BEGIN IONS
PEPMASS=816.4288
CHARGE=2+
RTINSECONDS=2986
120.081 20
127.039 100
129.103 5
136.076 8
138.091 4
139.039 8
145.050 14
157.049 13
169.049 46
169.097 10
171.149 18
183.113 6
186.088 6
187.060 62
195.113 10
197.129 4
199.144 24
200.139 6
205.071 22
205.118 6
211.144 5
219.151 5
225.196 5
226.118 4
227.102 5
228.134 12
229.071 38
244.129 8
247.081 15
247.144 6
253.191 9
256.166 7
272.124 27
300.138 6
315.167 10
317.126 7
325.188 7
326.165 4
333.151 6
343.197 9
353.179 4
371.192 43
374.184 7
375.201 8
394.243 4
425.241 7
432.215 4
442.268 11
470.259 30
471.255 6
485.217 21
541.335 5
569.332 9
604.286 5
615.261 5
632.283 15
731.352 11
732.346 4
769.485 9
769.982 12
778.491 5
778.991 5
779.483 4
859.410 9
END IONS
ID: VVVDGVPAMGQFVQVS
Probability correct: 55%
Could also be: none found
Matched peaks: 470.26: b5+ | 199.14: b2+ | 120.08: imm(F) | 171.15: a2+ | 442.27: a5+ | 315.17: y3-H2O+ | 569.33: b6+ | 205.12: y2+ | 541.34: a6+

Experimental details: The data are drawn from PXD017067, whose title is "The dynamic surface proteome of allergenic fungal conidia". Live conidia washed in ammonium bicarbonate, shaved with trypsin for 5 min, filtered and dried; secreted proteins purified by C4 SPE and digested. Nano-RSLC C18 reversed-phase, Q Exactive Plus/HF, positive mode, Top10 DDA with HCD. The sample: organism: Alternaria alternata; material: resting conidia. The sample was digested using trypsin.